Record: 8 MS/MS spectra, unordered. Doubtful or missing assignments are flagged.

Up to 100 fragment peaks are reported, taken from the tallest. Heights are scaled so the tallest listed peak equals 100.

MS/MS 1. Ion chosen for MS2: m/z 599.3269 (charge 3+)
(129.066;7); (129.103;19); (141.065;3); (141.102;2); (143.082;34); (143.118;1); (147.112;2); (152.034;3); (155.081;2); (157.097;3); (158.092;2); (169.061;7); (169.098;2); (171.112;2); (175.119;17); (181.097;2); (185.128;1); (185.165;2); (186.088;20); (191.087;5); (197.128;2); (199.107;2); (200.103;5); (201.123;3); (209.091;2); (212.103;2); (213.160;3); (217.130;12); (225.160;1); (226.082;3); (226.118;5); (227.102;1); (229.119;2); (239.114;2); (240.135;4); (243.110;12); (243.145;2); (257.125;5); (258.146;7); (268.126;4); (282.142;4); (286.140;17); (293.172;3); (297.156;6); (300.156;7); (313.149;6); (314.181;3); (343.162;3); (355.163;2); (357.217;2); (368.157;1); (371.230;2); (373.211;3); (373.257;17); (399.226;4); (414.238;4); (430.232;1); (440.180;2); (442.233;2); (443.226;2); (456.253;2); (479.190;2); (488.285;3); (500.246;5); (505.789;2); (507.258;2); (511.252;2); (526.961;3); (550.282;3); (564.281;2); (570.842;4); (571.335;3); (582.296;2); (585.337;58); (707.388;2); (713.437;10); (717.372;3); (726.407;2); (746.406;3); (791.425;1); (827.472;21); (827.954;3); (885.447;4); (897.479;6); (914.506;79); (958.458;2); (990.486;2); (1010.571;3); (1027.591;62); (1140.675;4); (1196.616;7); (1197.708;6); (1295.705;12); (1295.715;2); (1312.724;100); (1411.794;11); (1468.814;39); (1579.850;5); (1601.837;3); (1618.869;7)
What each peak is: none
Putative peptide: none found
Measured neutral mass: 1794.959 Da

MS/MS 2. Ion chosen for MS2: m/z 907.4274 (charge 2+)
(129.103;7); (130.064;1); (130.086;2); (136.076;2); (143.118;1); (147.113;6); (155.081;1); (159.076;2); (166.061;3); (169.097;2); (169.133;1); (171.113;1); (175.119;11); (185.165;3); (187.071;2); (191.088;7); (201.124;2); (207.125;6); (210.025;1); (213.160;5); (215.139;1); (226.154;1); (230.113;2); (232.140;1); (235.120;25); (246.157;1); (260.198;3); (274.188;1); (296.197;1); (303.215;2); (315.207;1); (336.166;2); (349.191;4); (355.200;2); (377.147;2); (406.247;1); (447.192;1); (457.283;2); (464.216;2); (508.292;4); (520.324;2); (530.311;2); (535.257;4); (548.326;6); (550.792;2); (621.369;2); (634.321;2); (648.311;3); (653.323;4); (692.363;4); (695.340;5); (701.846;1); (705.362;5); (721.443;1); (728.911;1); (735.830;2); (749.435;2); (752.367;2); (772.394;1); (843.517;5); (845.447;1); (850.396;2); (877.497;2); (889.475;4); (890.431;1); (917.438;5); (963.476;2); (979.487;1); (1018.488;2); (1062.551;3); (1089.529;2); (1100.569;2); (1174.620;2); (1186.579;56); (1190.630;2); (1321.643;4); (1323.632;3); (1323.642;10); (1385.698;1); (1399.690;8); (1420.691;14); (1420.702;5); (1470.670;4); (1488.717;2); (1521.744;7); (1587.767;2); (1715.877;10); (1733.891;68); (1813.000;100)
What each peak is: none
Putative peptide: no reliable match
Measured neutral mass: 1812.840 Da

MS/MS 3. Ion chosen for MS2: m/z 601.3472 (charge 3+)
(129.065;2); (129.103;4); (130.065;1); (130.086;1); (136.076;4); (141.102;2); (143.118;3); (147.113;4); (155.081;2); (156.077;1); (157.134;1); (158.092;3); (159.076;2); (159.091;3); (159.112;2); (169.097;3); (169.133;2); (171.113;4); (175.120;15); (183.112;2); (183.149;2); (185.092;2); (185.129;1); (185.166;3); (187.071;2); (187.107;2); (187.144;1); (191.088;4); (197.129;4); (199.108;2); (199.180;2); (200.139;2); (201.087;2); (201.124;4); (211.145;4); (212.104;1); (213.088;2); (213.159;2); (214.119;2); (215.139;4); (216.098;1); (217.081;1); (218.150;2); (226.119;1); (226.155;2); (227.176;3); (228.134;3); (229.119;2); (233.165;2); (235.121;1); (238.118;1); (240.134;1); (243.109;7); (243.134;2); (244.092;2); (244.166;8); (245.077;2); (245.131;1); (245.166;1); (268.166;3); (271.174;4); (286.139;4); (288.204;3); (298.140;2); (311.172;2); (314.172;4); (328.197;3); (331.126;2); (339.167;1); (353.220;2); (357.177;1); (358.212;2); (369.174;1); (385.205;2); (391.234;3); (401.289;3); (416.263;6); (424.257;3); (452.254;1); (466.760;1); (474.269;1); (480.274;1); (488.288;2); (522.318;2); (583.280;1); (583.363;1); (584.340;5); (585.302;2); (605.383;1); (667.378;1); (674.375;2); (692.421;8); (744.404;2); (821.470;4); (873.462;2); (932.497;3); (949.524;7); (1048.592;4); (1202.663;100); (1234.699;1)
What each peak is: none
Putative peptide: unknown
Measured neutral mass: 1801.020 Da

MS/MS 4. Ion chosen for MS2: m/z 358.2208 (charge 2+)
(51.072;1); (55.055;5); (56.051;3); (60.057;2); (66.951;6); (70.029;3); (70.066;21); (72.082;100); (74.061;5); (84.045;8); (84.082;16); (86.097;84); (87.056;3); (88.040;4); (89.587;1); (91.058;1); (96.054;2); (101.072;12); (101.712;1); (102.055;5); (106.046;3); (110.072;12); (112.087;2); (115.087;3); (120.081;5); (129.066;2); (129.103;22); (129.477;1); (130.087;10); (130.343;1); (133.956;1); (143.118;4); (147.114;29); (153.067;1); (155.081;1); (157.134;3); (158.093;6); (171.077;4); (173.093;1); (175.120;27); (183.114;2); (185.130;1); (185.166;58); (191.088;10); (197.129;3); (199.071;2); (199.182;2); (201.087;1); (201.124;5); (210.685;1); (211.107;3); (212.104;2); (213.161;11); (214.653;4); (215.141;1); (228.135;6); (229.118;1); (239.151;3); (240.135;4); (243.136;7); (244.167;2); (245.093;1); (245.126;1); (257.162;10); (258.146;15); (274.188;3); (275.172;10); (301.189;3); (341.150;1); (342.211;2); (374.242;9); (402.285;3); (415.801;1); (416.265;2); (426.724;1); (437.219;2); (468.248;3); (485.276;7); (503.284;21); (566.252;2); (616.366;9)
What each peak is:
147.114 → y1 +K
244.167 → y2 +P
301.189 → y3 +G
503.284 → y5 +TT
616.366 → y6 +I
213.161 → b2 +VI
129.103 → y1-H2O
130.087 → y1-NH3
485.276 → y5-H2O
185.166 → a2
155.081 → internal GP
197.129 → internal IT-H2O
215.141 → internal IT
70.066 → immonium P
72.082 → immonium V
74.061 → immonium T
84.082 → immonium K-NH3
86.097 → immonium L/I
Putative peptide: VITTGPK
Match confidence: weak
Competing matches: VLDALGK, very weak
Measured neutral mass: 714.427 Da

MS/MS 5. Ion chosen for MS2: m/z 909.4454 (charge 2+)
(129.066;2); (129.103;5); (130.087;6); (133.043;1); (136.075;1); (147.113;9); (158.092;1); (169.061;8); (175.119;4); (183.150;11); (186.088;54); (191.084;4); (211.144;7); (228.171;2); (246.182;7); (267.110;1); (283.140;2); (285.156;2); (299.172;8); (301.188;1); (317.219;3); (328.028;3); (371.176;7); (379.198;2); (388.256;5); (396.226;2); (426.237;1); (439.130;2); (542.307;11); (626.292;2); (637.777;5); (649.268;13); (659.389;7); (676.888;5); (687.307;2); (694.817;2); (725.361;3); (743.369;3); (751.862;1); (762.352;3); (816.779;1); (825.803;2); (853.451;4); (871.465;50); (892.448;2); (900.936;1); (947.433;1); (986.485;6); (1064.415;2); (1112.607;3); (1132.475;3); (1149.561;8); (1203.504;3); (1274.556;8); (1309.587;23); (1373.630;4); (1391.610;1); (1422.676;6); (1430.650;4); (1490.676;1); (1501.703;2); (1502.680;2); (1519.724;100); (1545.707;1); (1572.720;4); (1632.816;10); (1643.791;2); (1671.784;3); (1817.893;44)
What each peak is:
147.113 → y1 +K
246.182 → y2 +V
317.219 → y3 +A
388.256 → y4 +A
1430.650 → b13
1572.720 → b15 +AA
1671.784 → b16 +V
129.103 → y1-H2O
130.087 → y1-NH3
228.171 → y2-H2O
191.084 → b2-H2O
1643.791 → a16
900.936 → parent-NH3²⁺
1817.893 → parent
Putative peptide: [-17.0265]-QPRNM[+15.9949]SM[+15.9949]SGVVDLAAVK
Match confidence: moderate
Competing matches: none
Measured neutral mass: 1816.876 Da

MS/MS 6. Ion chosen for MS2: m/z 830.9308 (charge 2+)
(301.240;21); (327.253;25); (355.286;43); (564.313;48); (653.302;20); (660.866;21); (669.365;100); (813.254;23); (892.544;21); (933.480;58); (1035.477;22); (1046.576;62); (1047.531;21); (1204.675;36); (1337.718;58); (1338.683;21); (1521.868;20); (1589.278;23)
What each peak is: none
Putative peptide: unidentified
Measured neutral mass: 1659.847 Da

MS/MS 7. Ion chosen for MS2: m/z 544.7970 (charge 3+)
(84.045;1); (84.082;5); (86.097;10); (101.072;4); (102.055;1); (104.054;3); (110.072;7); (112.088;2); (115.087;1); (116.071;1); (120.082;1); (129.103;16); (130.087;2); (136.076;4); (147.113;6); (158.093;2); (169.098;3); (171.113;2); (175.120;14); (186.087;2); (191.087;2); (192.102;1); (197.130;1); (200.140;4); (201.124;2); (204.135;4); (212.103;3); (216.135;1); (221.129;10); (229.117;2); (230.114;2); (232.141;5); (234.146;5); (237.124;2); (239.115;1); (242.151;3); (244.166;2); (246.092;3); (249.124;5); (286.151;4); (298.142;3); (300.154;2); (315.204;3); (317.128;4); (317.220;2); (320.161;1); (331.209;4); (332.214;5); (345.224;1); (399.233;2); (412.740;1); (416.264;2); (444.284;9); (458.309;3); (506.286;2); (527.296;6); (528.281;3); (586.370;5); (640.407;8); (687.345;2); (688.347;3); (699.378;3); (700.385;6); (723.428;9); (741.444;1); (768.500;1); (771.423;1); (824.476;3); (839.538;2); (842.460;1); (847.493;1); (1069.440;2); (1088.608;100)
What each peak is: none
Putative peptide: unassigned
Measured neutral mass: 1631.369 Da

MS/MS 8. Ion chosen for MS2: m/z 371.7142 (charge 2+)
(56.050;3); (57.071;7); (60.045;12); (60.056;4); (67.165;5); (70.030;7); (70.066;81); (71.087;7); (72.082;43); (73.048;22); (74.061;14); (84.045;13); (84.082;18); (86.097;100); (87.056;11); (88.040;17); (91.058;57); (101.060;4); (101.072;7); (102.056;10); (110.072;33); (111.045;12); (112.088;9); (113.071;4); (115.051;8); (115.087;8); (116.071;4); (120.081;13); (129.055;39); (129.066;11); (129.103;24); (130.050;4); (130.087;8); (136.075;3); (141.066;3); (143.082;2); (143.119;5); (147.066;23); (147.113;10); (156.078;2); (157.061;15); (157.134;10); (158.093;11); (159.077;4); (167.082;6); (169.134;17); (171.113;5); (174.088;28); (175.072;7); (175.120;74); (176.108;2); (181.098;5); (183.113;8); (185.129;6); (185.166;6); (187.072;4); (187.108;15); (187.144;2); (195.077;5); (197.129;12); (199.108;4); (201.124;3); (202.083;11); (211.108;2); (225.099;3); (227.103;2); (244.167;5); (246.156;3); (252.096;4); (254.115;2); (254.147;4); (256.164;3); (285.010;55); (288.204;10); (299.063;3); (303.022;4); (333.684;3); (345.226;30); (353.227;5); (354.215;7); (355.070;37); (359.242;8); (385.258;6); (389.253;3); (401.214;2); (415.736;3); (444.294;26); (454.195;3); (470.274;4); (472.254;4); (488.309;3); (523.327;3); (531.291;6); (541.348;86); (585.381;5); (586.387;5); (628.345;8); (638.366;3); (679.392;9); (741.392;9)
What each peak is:
175.120 → y1 +R
288.204 → y2 +L
345.226 → y3 +G
444.294 → y4 +V
541.348 → y5 +P
202.083 → b2 +NS
158.093 → y1-NH3
87.056 → a1
174.088 → a2
60.045 → immonium S
70.066 → immonium P
72.082 → immonium V
86.097 → immonium L/I
112.088 → immonium R-NH3
Putative peptide: NSPVGLR
Match confidence: moderate
Competing matches: none
Measured neutral mass: 741.414 Da

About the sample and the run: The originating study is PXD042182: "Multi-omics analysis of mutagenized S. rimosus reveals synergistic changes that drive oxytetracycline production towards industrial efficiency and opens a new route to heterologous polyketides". Species sampled: Streptomyces rimosus subsp. rimosus. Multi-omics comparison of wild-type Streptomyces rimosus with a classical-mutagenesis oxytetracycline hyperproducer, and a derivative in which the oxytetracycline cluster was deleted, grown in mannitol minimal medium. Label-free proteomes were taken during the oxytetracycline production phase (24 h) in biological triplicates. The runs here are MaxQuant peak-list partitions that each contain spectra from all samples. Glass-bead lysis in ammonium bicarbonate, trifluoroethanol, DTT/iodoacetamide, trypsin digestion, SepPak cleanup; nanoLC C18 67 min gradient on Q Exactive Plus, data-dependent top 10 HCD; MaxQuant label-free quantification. Digestion enzyme: trypsin. Peaks come from MaxQuant's processed lists, in which most multiply charged fragments are given as 1+.